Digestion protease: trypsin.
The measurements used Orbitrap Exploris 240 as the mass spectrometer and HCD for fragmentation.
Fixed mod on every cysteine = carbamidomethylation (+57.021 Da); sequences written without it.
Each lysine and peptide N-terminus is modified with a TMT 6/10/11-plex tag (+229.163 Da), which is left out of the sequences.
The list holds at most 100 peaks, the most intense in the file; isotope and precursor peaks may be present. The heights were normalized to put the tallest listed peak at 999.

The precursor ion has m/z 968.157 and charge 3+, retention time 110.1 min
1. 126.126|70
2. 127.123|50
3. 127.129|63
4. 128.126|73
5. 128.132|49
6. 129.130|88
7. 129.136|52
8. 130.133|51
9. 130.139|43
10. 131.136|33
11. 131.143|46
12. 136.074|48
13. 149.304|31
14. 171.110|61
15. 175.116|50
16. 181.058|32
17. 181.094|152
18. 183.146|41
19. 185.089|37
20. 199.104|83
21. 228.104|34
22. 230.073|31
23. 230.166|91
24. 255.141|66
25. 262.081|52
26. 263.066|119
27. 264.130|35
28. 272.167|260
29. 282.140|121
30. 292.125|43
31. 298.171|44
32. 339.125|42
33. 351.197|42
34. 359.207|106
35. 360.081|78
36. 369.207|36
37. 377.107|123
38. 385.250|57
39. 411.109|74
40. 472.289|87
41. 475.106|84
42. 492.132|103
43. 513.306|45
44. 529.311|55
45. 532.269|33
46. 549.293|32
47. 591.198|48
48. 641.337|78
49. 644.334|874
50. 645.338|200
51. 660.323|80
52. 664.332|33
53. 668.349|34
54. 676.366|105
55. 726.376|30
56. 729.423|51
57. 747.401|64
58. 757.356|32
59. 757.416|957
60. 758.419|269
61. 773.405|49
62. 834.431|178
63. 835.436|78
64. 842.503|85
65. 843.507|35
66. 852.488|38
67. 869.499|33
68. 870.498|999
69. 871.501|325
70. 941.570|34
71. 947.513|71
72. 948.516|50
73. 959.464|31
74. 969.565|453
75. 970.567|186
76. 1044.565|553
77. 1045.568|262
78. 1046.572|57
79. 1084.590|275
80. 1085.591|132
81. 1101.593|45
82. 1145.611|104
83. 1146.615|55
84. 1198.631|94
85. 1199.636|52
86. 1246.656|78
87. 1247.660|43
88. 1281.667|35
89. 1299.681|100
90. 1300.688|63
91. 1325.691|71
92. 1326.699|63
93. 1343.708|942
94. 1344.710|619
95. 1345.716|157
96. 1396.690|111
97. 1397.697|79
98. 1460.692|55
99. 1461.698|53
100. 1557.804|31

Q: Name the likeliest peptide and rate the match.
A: ELGDLLVDNM(ox)DVPTTPLSAYQIPR
Confidence: confident

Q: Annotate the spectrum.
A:
126.13,reporter
127.12,reporter
127.13,reporter
128.13,reporter
128.13,reporter
129.13,reporter
129.14,reporter
130.13,reporter
130.14,reporter
131.14,reporter
131.14,reporter
136.07,Imm-Y
171.11,LG internal
175.12,y1
181.09,PT-H2O internal
199.10,PT internal
230.07,DN internal
230.17,whole tag
255.14,y2-NH3
262.08,NM(ox) internal
263.07,M(ox)D internal
264.13,YQ-CO internal
272.17,y2
292.13,YQ internal
298.17,VPT internal
359.21,b1
369.21,PLSA internal
377.11,DNM(ox) internal
385.25,y3
472.29,b2
492.13,DNM(ox)D internal
513.31,y4
529.31,b3
532.27,PLSAY internal
644.33,b4
645.34,b4 M+1
660.32,PLSAYQ internal
676.37,y5
729.42,a5
747.40,y6
757.42,b5
758.42,b5 M+1
834.43,y7
835.44,y7 M+1
842.50,a6
843.51,a6 M+1
852.49,b6-H2O
870.50,b6
871.50,b6 M+1
947.51,y8
948.52,y8 M+1
1044.57,y9
1045.57,y9 M+1
1046.57,y9 M+2
1084.59,b8
1085.59,b8 M+1
1145.61,y10
1146.62,y10 M+1
1198.63,b9
1199.64,b9 M+1
1246.66,y11
1247.66,y11 M+1
1281.67,b10-CH4SO
1325.69,y12-H2O
1326.70,y12-H2O M+1
1343.71,y12
1344.71,y12 M+1
1345.72,y12 M+2
1396.69,b11-CH4SO
1397.70,b11-CH4SO M+1
1460.69,b11
1461.70,b11 M+1
1557.80,y14

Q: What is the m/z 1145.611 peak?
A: m/z 1145.611 represents y10, namely the last 10 residues (TPLSAYQIPR), charge 1+.

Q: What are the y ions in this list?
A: y1, y2, y3, y4, y5, y6, y7, y8, y9, y10, y11, y12 and y14.

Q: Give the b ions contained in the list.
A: b1, b2, b3, b4, b5, b6, b8, b9 and b11.